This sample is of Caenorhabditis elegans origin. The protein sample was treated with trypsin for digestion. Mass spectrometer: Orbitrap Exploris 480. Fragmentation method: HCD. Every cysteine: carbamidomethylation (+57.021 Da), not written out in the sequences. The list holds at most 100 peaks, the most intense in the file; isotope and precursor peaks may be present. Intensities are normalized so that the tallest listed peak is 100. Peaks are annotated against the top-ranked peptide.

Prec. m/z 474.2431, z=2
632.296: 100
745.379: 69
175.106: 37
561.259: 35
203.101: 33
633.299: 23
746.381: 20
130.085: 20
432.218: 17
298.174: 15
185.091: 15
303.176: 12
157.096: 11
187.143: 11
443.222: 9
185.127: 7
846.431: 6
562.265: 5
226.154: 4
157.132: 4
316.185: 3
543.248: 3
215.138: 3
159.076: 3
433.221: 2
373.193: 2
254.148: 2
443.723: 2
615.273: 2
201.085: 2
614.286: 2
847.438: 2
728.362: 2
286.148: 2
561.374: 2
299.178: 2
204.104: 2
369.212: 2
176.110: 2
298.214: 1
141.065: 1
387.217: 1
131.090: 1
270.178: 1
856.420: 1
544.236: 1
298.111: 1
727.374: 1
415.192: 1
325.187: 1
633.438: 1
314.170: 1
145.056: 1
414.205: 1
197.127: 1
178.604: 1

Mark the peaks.
157.13: IA-CO internal; 175.11: a2; 176.11: a2 M+1; 185.09: b2-H2O; 185.13: IA internal; 187.14: TI-CO internal; 197.13: TI-H2O internal; 201.09: AE internal; 203.10: b2; 204.10: b2 M+1; 215.14: TI internal; 286.15: y3-NH3; 298.17: b3-H2O; 299.18: b3-H2O M+1; 303.18: y3; 314.17: IAE internal; 316.19: b3; 369.21: b4-H2O; 373.19: y7^2; 387.22: b4; 414.21: y4-H2O; 415.19: y4-NH3; 432.22: y4; 433.22: y4 M+1; 543.25: y5-H2O; 544.24: y5-NH3; 561.26: y5; 562.27: y5 M+1; 614.29: y6-H2O; 615.27: y6-NH3; 632.30: y6; 633.30: y6 M+1; 727.37: y7-H2O; 745.38: y7; 746.38: y7 M+1; 846.43: y8; 847.44: y8 M+1

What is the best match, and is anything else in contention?
1. TTIAEEGAR (prob. 99%)